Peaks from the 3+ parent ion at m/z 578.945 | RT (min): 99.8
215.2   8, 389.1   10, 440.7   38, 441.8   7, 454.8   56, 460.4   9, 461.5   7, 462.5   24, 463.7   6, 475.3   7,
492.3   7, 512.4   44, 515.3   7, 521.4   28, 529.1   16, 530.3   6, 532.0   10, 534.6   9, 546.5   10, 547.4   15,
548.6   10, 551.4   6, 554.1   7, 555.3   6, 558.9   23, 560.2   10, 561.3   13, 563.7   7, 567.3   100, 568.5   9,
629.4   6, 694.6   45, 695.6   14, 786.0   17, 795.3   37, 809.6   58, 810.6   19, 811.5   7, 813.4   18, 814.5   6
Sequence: DSHEDAGTLDFSSLLK
Conf.: confident
Modified residues: none
Explained intensity: 50%
Bonds covered: 6 of 15
From protein: Myosin-binding protein C, cardiac-type (Mybpc3, Q3UIK0)
Organism: Mus musculus
Precursor neutral mass: 1733.813 Da
Termini: one end was not made by the enzyme
Order taken from the database: D1-G7, S13-K16
Marked peaks:
y7	809.6
b9-H2O++	454.8
y6	694.6
y9++	512.4
b15++ or b8-H2O	795.3
b10++	521.4
b8	813.4
b15-H2O++	786.0
y5	547.4
y6 isotope	695.6
y10-H2O++	532.0
y4	460.4
b9++	463.7
b12-H2O++	629.4
b8 isotope	814.5

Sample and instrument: In terms of species, the sample is from Mus musculus. Conditions of this sample: material: heart; extract: phosphopeptide enrichment (Fe-IMAC); method: LTQ Orbitrap Velos, CID ion trap MS/MS. Digestion of the proteins employed trypsin. How were the ions fragmented? By CID. The fragment scans are low resolution (about ±0.5 m/z).